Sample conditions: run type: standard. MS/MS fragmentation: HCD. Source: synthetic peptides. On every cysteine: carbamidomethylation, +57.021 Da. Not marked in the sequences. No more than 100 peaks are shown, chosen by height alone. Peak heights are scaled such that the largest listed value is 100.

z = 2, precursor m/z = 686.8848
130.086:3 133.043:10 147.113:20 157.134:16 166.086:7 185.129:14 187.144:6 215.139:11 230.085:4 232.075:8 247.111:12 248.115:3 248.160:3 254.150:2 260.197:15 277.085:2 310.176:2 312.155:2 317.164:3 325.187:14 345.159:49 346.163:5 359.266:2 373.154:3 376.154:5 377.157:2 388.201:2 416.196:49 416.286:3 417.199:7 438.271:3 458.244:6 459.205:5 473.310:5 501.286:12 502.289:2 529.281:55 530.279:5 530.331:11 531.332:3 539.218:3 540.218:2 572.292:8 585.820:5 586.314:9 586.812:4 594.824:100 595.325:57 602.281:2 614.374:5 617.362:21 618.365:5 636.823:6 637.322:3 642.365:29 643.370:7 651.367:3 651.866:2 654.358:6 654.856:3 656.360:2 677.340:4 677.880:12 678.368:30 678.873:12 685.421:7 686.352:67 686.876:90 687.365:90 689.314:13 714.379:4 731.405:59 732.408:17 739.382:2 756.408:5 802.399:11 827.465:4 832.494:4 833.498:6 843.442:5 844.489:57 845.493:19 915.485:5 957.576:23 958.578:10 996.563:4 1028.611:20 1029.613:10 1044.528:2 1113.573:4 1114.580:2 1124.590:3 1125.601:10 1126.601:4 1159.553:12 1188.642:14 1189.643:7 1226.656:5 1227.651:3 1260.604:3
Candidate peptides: {"AICALLNSGGGVIK": 0.99}
Modified residues: only the fixed ones | Calculated monoisotopic mass: 1371.7544 Da | Bonds covered: 13 of 13 | Precursor neutral mass: 1371.755 Da
Matched peaks: 130.086 y1-NH3 | 133.043 imm C(cam) | 147.113 y1 | 157.134 a2 | 185.129 b2 | 232.075 internal-CA | 260.197 y2 | 317.164 a3 | 345.159 b3 | 346.163 b3 M+1 | 359.266 y3 | 388.201 a4 | 416.196 b4 | 416.286 y4 | 417.199 b4 M+1 | 458.244 internal-ICAL | 473.310 y5 | 501.286 a5 | 502.289 a5 M+1 | 529.281 b5 | 530.331 y6 | 531.332 y6 M+1 | 585.820 y12-H2O^2+ | 586.314 y12-NH3^2+ | 586.812 y12-NH3^2+ M+1 | 594.824 y12^2+ | 595.325 y12^2+ M+1 | 614.374 a6 | 617.362 y7 | 618.365 y7 M+1 | 642.365 b6 | 643.370 b6 M+1 | 651.367 y13^2+ | 651.866 y13^2+ M+1 | 677.880 precursor-H2O^2+ | 678.368 precursor-NH3^2+ | 678.873 precursor-NH3^2+ M+1 | 714.379 y8-NH3 | 731.405 y8 | 732.408 y8 M+1 | 739.382 b7-NH3 | 756.408 b7 | 827.465 y9-NH3 | 843.442 b8 | 844.489 y9 | 845.493 y9 M+1 | 957.576 y10 | 958.578 y10 M+1 | 1028.611 y11 | 1029.613 y11 M+1 | 1113.573 b12 | 1114.580 b12 M+1 | 1188.642 y12 | 1189.643 y12 M+1 | 1226.656 b13 | 1227.651 b13 M+1